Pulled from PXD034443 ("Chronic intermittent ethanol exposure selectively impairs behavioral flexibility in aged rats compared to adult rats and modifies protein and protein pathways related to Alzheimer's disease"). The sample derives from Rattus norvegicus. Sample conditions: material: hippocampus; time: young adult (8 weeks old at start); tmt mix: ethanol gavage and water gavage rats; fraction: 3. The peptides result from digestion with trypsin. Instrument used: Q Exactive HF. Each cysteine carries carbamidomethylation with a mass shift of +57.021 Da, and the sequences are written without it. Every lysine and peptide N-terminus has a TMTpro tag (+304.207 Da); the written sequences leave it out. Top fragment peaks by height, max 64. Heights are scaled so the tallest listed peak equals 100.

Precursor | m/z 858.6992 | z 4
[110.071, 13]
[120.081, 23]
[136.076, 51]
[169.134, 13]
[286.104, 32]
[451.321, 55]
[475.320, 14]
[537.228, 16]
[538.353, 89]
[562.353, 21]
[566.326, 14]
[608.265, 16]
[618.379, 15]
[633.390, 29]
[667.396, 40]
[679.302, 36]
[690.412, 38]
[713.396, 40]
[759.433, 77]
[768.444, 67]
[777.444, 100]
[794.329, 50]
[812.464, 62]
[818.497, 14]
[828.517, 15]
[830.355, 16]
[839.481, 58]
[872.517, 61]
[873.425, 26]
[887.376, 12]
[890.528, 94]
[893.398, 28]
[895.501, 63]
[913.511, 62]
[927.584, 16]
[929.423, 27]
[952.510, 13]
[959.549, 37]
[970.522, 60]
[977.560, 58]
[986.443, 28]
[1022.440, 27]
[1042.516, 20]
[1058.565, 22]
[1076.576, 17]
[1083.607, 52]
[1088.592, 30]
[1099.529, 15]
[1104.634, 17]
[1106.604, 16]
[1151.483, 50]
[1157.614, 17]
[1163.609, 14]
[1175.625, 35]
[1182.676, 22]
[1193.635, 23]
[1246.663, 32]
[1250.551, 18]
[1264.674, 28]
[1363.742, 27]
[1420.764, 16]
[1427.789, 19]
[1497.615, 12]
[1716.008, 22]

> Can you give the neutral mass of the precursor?
3430.768 Da, found by subtracting 1.00728 from the m/z and multiplying the difference by 4.

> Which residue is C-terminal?
Residue: lysine (K).

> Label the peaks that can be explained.
451.321	y1
538.353	y2
667.396	y3
768.444	y4
839.481	y5
970.522	y6
1083.607	y7
1182.676	y8
475.320	b2
562.353	b3
633.390	b4
690.412	b5
777.444	b6
890.528	b7
977.560	b8
1106.604	b9
1193.635	b10
1264.674	b11
1363.742	b12
1420.764	b13
952.510	y6-18
759.433	b6-18
872.517	b7-18
959.549	b8-18
1088.592	b9-18
1175.625	b10-18
1246.663	b11-18

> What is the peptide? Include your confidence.
GLSAGSLSESAVGPVEACCLVIMATESK
Chance of being right: 0.99

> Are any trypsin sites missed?
The peptide contains none.

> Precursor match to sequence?
The deviation from the calculated m/z of 858.6984 is +1.0 ppm.